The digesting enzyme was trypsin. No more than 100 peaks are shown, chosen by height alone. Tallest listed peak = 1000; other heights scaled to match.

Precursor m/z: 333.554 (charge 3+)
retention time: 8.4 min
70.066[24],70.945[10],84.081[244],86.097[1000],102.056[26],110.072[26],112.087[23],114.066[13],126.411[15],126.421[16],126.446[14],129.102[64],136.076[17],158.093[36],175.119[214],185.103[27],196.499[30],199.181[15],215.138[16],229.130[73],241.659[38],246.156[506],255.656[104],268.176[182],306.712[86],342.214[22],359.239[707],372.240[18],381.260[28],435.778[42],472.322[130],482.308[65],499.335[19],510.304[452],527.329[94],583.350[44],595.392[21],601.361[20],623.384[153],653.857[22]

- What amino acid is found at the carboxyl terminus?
  Arginine, i.e. R.

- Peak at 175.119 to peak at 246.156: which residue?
  A residue mass of 71.037, that of alanine (A), matches the observed gap of 71.037.

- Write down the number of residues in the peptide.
  It contains 8 residues.

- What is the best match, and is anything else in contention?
  KRIEIIAR (confidence 99%)

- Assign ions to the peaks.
  84.081 Imm-K-NH3; 86.097 Imm-L/I; 102.056 Imm-E; 112.087 Imm-R-NH3; 158.093 y1-NH3; 175.119 y1; 229.130 y2-NH3; 246.156 y2; 255.656 b4-NH3++; 268.176 b2-NH3; 342.214 y3-NH3; 359.239 y3; 381.260 b3-NH3; 435.778 y7++; 472.322 y4; 499.335 a4; 510.304 b4-NH3; 527.329 b4; 583.350 y5-H2O; 601.361 y5; 623.384 b5-NH3

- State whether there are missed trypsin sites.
  2 in total, after K1 and R2.

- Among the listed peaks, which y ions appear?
  y1, y2, y3, y4, y5 and y7.

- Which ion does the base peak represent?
  m/z 86.097 is identified as Imm-L/I, representing the immonium ion of leucine or isoleucine.